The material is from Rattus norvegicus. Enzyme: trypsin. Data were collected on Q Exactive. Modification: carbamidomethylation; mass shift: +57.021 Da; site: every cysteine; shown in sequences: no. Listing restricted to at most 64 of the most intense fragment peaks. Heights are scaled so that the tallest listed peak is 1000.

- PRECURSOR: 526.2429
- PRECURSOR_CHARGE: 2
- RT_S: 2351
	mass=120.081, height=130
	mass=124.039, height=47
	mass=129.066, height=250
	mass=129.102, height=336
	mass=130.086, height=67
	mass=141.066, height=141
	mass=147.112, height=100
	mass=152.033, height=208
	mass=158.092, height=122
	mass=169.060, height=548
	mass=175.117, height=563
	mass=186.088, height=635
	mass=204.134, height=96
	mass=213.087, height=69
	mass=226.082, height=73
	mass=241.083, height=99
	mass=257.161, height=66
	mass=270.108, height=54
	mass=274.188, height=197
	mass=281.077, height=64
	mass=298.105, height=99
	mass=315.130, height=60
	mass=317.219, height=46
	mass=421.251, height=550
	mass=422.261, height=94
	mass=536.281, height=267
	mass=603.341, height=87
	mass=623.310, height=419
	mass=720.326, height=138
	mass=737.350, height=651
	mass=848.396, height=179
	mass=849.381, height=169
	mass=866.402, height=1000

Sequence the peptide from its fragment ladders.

The neutral mass of the precursor (m/z 526.2429, 2+) is 1050.471 Da.

Stepping through the y ions from the C-terminus, beginning from water plus a proton (19.018):
y1 175.117: +156.099 = R
y2 274.188: +99.071 = V
y3 421.251: +147.063 = F
y4 536.281: +115.030 = D
y5 623.310: +87.029 = S
y6 737.350: +114.040 = N
y7 866.402: +129.052 = E
Remaining mass between the last y ion and MH+: 185.08 = a gap that could be A + N, or G + Q

The b-ion series, read from the N-terminus, with a start of 1.007 (one proton):
b2 186.088: +185.081 = a gap that could be A + N, or G + Q
b3 315.130: +129.042 = E

These singly charged ions give only part of the sequence: <gap 185.081>ENSDFVR.

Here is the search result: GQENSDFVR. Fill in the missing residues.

185.081: GQ, 185.080 by calculation
The peptide's calculated mass is 1050.473 Da.

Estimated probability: 99%
Peak labels: 175.12 = y1, 274.19 = y2, 421.25 = y3, 536.28 = y4, 623.31 = y5, 737.35 = y6, 866.40 = y7, 186.09 = b2, 315.13 = b3, 257.16 = y2-NH3, 720.33 = y6-NH3, 848.40 = y7-H2O, 849.38 = y7-NH3, 169.06 = b2-NH3, 298.11 = b3-NH3, 158.09 = a2, 120.08 = F immonium